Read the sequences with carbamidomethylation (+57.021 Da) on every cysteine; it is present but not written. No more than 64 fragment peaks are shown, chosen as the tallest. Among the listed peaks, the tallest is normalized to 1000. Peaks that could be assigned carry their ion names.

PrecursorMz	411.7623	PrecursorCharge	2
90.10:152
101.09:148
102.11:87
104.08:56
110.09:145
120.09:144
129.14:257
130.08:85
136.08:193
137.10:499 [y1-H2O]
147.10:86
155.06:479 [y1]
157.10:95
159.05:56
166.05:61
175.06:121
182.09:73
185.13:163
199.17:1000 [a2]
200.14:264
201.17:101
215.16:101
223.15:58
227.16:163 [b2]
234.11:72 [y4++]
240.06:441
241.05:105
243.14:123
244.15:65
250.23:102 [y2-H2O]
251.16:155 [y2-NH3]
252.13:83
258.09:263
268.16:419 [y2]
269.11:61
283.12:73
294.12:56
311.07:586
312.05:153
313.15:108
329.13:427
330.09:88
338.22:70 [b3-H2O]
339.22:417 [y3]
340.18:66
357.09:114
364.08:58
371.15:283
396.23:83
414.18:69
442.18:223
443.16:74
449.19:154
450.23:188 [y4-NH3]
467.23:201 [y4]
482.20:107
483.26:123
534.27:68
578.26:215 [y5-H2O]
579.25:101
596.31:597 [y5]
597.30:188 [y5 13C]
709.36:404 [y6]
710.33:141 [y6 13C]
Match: LLEQALK[Label:13C(6)15N(2)]
P(correct): 99%
Modified residues: a heavy SILAC label on K7
Calculated monoisotopic mass: 821.5102 Da
Mass error: -0.2 ppm
Cleavages seen: 6 of 6
Protein: DnaJ homolog subfamily C member 2 (DNAJC2, Q99543)
Organism: Homo sapiens
Measured neutral mass: 821.510 Da

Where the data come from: Origin (species): Homo sapiens. Analysis was carried out on Orbitrap Fusion. The fragment scans are low resolution (about ±0.5 m/z).